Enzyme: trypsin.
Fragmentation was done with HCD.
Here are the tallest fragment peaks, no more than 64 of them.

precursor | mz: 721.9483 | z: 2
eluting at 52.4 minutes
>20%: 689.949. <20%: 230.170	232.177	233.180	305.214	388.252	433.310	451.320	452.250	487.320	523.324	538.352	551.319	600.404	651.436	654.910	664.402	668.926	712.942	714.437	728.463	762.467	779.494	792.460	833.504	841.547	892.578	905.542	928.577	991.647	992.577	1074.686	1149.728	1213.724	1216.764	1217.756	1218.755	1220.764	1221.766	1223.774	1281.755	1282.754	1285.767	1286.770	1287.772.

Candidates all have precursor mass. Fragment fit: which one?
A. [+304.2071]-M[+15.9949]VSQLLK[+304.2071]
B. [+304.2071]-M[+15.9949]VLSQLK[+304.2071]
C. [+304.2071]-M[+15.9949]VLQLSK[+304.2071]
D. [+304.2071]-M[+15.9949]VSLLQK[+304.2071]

Option C: [+304.2071]-M[+15.9949]VLQLSK[+304.2071].

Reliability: confident, 99%
Identified fragments: 451.320 = y1; 538.352 = y2; 651.436 = y3; 779.494 = y4; 892.578 = y5; 991.647 = y6; 452.250 = b1; 551.319 = b2; 664.402 = b3; 792.460 = b4; 905.542 = b5; 992.577 = b6; 433.310 = y1-H2O; 762.467 = y4-NH3; 487.320 = y6-H2O(2+); 600.404 = b3-CH4SO; 728.463 = b4-CH4SO; 841.547 = b5-CH4SO; 928.577 = b6-CH4SO; 523.324 = a2; 689.949 = precursor-CH4SO(2+); 712.942 = precursor-H2O(2+); 305.214 = whole tag